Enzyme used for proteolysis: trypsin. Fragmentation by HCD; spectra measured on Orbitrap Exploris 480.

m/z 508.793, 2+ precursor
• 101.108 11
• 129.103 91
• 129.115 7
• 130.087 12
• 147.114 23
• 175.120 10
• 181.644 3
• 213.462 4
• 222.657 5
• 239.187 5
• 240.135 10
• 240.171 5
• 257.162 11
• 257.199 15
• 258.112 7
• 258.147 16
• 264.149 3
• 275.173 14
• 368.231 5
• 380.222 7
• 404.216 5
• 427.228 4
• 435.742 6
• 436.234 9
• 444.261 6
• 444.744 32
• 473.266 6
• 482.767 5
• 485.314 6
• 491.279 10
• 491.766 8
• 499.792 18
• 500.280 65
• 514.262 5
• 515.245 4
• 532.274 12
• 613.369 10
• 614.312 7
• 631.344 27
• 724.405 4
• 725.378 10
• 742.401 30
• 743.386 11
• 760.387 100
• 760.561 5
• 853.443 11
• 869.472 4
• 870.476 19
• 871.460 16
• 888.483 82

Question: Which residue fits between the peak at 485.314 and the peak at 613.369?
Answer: They sit 128.055 apart, and that matches glutamine (Q) (residue mass 128.059).

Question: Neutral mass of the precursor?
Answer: Take the m/z, subtract 1.00728, multiply what remains by 2, and you get 1015.571 Da.

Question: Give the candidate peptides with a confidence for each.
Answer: KKEVQEQK
How sure: very high

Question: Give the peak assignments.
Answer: 147.114 (y1 +K), 275.173 (y2 +Q), 404.216 (y3 +E), 532.274 (y4 +Q), 631.344 (y5 +V), 760.387 (y6 +E), 888.483 (y7 +K), 444.744 (y7^2+), 257.199 (b2 +KK), 485.314 (b4 +EV), 613.369 (b5 +Q), 870.476 (b7 +EQ), 435.742 (b7^2+), 129.103 (y1-H2O), 130.087 (y1-NH3), 257.162 (y2-H2O), 258.147 (y2-NH3), 514.262 (y4-H2O), 515.245 (y4-NH3), 614.312 (y5-NH3), 871.460 (y7-NH3), 436.234 (y7-NH3^2+), 239.187 (b2-H2O), 240.171 (b2-NH3), 368.231 (b3-H2O), 724.405 (b6-H2O), 725.378 (b6-NH3), 853.443 (b7-NH3), 427.228 (b7-NH3^2+), 101.108 (a1), 499.792 (precursor-H2O^2+), 500.280 (precursor-NH3^2+)

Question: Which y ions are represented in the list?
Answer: y1, y2, y3, y4, y5, y6 and y7.

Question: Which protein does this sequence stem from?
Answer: Large ribosomal subunit protein eL19 (rpl19e, Q6LXD5, Methanococcus maripaludis), residues 62 to 69.

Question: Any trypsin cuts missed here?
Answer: The missed-cleavage count is 2, with no cut after K1 and K2.

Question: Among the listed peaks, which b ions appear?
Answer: b2, b4, b5 and b7.